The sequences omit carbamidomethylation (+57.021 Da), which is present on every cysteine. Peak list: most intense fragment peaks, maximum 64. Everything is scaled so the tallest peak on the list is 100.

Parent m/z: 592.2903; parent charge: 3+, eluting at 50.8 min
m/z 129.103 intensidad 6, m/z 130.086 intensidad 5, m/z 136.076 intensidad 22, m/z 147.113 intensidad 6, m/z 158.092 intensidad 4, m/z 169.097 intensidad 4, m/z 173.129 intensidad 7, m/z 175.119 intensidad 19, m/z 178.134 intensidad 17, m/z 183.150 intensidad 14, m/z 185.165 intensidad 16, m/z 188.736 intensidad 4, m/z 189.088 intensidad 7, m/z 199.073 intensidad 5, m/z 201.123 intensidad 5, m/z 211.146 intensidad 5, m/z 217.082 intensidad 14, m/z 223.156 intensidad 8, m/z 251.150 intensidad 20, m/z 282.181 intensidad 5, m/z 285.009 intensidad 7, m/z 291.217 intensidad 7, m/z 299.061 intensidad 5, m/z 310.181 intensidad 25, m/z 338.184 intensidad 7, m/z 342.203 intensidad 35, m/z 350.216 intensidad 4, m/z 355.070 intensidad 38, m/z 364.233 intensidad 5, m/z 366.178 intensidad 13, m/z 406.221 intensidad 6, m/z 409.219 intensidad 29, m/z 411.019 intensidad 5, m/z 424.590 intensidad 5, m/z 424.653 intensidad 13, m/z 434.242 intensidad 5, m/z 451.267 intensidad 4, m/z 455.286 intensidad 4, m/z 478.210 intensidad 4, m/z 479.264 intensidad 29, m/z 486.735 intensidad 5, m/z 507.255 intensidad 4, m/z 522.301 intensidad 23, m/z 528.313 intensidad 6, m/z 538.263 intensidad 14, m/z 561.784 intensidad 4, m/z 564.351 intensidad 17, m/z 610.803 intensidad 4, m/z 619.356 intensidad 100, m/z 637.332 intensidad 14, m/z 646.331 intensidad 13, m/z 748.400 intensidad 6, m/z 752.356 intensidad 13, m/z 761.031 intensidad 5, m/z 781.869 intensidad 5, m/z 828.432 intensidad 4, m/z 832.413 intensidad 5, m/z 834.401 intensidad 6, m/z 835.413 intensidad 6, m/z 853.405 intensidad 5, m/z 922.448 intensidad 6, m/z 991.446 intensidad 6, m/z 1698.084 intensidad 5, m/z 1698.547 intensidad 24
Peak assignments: y1 +R = 175.119; y2 +Y = 338.184; y3 +A = 409.219; y4 +L = 522.301; y5 +P = 619.356; y5++ = 310.181; y6 +E = 748.400; b2 +TD = 217.082; b5 +ALH = 538.263; b6 +V = 637.332; b7 +D = 752.356; b8 +T = 853.405; y1-NH3 = 158.092; b2-H2O = 199.073; a2 = 189.088; internal-PL-CO = 183.150; internal-PL = 211.146; internal-LH-CO = 223.156; internal-LH = 251.150; internal-PLA = 282.181; internal-LHV = 350.216; immonium Y = 136.076
Best match: TDALHVDTSSEPLAYR, probability 0.99
Calculated monoisotopic mass: 1773.8533 Da
Mass error: -2.4 ppm
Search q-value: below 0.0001

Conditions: The sample is from Drosophila melanogaster. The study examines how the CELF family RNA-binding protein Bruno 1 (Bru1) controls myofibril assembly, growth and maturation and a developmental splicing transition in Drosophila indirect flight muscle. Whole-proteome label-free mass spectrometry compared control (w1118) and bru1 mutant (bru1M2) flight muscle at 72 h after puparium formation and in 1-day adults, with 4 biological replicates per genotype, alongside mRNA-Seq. Conditions of this sample: material: flight muscle. Peptides were produced with trypsin as the protease. The spectra come from Q Exactive HF, and fragmentation was by HCD.